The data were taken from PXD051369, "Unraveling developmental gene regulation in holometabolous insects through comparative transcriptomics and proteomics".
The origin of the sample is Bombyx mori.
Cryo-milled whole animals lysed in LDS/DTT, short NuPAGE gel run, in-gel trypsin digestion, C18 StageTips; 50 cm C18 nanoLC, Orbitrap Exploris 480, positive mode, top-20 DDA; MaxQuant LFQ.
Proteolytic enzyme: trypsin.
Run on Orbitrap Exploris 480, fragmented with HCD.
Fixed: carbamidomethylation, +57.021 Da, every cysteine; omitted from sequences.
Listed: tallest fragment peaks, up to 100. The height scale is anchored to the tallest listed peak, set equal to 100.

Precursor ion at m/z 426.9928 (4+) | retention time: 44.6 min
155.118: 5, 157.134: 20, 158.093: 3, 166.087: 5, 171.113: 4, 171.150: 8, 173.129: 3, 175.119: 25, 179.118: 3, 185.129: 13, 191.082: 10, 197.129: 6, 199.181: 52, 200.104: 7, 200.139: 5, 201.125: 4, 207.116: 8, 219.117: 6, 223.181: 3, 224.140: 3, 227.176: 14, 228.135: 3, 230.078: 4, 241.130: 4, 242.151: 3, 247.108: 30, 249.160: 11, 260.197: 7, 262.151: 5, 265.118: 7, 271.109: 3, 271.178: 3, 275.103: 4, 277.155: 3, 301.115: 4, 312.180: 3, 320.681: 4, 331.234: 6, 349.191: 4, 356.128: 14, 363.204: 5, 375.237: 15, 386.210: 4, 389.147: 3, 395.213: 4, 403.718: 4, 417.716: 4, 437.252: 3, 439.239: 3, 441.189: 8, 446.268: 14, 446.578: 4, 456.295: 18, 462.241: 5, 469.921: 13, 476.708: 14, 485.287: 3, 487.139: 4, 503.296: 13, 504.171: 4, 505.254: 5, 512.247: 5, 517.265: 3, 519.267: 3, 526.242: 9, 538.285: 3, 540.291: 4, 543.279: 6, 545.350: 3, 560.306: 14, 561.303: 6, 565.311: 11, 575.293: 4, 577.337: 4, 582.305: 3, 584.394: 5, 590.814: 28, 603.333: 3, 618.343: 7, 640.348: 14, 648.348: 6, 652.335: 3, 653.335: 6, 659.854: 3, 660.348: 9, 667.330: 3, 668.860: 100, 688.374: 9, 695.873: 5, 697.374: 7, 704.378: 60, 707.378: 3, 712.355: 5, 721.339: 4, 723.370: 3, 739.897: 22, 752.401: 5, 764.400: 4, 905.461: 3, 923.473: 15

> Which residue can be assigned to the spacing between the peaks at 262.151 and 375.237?
Peak-to-peak difference 113.086; matches leucine or isoleucine (L/I), residue mass 113.084.

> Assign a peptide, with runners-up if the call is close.
LLAAGVTRPEGHQLSR
Estimated confidence: high, 99%

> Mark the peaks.
- y1, 175.119
- y2, 262.151
- y3, 375.237
- y4, 503.296
- y5, 640.348
- y5 2+, 320.681
- y6, 697.374
- y6 2+, 349.191
- y8, 923.473
- y8 2+, 462.241
- y9 2+, 540.291
- y10 2+, 590.814
- y12 2+, 668.860
- y13 2+, 704.378
- y13 3+, 469.921
- y14 2+, 739.897
- b2, 227.176
- y1-NH3, 158.093
- y3-H2O 2+, 179.118
- y4-H2O, 485.287
- y8-H2O, 905.461
- y10-NH3 2+, 582.305
- y12-H2O 2+, 659.854
- y12-NH3 2+, 660.348
- a2, 199.181
- int LA-CO, 157.134
- int VT-CO, 173.129
- int LA, 185.129
- int AAG, 200.104
- int VT, 201.125
- int AGV, 228.135
- int QL, 242.151

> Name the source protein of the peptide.
dihydropyrimidinase (A0A8R2C6F0), residues 218 to 233 (not unique: other genes encoding it, 3).

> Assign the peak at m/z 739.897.
m/z 739.897 is y14 2+: the last 14 residues (AAGVTRPEGHQLSR), charge 2+.